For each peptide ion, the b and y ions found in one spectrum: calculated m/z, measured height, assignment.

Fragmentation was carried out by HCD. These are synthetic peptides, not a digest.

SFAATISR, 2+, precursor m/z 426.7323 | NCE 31
765.425 ... 1.61 y7
678.346 ... 0.58 b7
618.357 ... 100.00 y6
547.320 ... 40.26 y5
478.230 ... 1.27 b5
476.283 ... 22.68 y4
383.216 ... 2.66 y7²⁺
377.182 ... 1.86 b4
375.235 ... 7.02 y3
309.682 ... 0.14 y6²⁺
306.145 ... 15.70 b3
274.164 ... 0.74 y5²⁺
262.151 ... 6.49 y2
238.645 ... 0.75 y4²⁺
235.108 ... 43.55 b2
175.119 ... 17.48 y1

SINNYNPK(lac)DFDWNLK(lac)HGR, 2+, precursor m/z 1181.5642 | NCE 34
1656.813 ... 90.53 y12
982.522 ... 79.79 y7
796.442 ... 50.00 y6
682.399 ... 45.58 y5
592.273 ... 63.92 b5
369.199 ... 39.38 y3
232.140 ... 68.36 y2
201.123 ... 46.61 b2
175.119 ... 100.00 y1

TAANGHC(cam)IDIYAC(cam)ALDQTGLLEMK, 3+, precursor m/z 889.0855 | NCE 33
1518.646 ... 7.92 b14
1449.708 ... 12.26 y13
1447.609 ... 5.70 b13
1378.671 ... 18.59 y12
1287.579 ... 22.25 b12
1218.640 ... 23.18 y11
1216.542 ... 22.42 b11
1194.552 ... 3.96 b22²⁺
1147.603 ... 41.21 y10
1053.478 ... 100.00 b10
1034.519 ... 65.28 y9
940.394 ... 74.02 b9
919.492 ... 17.11 y8
825.367 ... 13.67 b8
791.433 ... 30.91 y7
712.283 ... 10.74 b7
690.385 ... 36.38 y6
644.293 ... 7.38 b12²⁺
633.364 ... 5.66 y5
608.774 ... 9.80 b11²⁺
552.253 ... 9.37 b6
527.243 ... 16.78 b10²⁺
520.280 ... 26.68 y4
470.701 ... 21.75 b9²⁺
407.196 ... 24.37 y3
278.153 ... 37.40 y2
244.129 ... 5.42 b3
173.092 ... 13.28 b2
147.113 ... 44.21 y1

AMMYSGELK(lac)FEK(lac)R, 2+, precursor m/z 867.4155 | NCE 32
1662.787 ... 2.46 y12
1531.746 ... 3.75 y11
1400.706 ... 35.28 y10
1237.642 ... 75.39 y9
1230.553 ... 6.50 b10
1150.610 ... 52.78 y8
1093.589 ... 10.20 y7
964.546 ... 17.25 y6
883.369 ... 2.15 b8
851.462 ... 29.15 y5
831.897 ... 3.25 y12²⁺
700.856 ... 3.70 y10²⁺
651.346 ... 37.23 y4
641.242 ... 4.43 b6
584.221 ... 8.94 b5
547.298 ... 3.68 y7²⁺
504.278 ... 13.13 y3
497.189 ... 2.76 b4
482.777 ... 2.46 y6²⁺
375.235 ... 32.54 y2
334.125 ... 23.51 b3
203.085 ... 70.61 b2
175.119 ... 100.00 y1

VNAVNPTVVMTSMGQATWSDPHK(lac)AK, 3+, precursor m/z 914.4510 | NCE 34
1847.841 ... 6.51 y16
1397.681 ... 21.37 y12
1340.659 ... 7.31 y11
1213.625 ... 28.86 b12
1212.601 ... 12.07 y10
1141.564 ... 21.18 y9
1040.516 ... 18.12 y8
854.437 ... 16.75 y7
767.405 ... 8.31 y6
652.378 ... 100.00 y5
555.325 ... 7.03 y4
498.267 ... 10.03 b5
418.266 ... 19.30 y3
384.224 ... 8.45 b4
285.156 ... 96.78 b3
214.119 ... 66.36 b2
147.113 ... 15.03 y1

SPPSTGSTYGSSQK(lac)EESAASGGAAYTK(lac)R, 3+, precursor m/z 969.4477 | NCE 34
1469.687 ... 13.61 y14
1437.649 ... 11.02 b14
1340.644 ... 18.20 y13
1237.533 ... 20.09 b13
1211.601 ... 28.98 y12
1124.569 ... 34.67 y11
1109.475 ... 4.88 b12
1053.532 ... 82.47 y10
1022.443 ... 12.41 b11
982.495 ... 100.00 y9
935.411 ... 11.19 b10
895.463 ... 86.18 y8
878.389 ... 22.27 b9
838.442 ... 51.27 y7
781.420 ... 12.17 y6
719.328 ... 23.11 b14²⁺
715.326 ... 6.81 b8
710.383 ... 37.52 y5
639.346 ... 34.47 y4
614.278 ... 8.85 b7
527.246 ... 7.75 b6
476.283 ... 19.32 y3
375.235 ... 10.22 y2
369.177 ... 5.35 b4
282.145 ... 8.36 b3
185.092 ... 13.99 b2
175.119 ... 24.22 y1

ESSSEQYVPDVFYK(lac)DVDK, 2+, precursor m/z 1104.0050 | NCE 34
1559.763 ... 4.20 y12
1396.699 ... 16.78 y11
1297.631 ... 100.00 y10
1200.578 ... 5.25 y9
1085.551 ... 12.63 y8
986.483 ... 23.90 y7
839.415 ... 25.88 y6
811.310 ... 6.63 b7
676.351 ... 31.74 y5
648.247 ... 5.73 b6
476.235 ... 12.95 y4
391.146 ... 3.72 b4
361.208 ... 4.18 y3
304.114 ... 4.15 b3
262.140 ... 11.43 y2
217.082 ... 12.15 b2
147.113 ... 7.20 y1

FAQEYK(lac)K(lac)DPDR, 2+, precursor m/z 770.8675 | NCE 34
1393.659 ... 3.49 y10
1322.622 ... 11.49 y9
1194.564 ... 41.19 y8
1065.521 ... 53.86 y7
902.458 ... 38.09 y6
702.342 ... 36.38 y5
639.277 ... 1.80 b5
533.264 ... 2.55 y7²⁺
502.226 ... 23.30 y4
476.214 ... 6.60 b4
451.733 ... 2.59 y6²⁺
387.199 ... 100.00 y3
347.171 ... 12.13 b3
290.146 ... 1.15 y2
219.113 ... 13.62 b2
175.119 ... 37.67 y1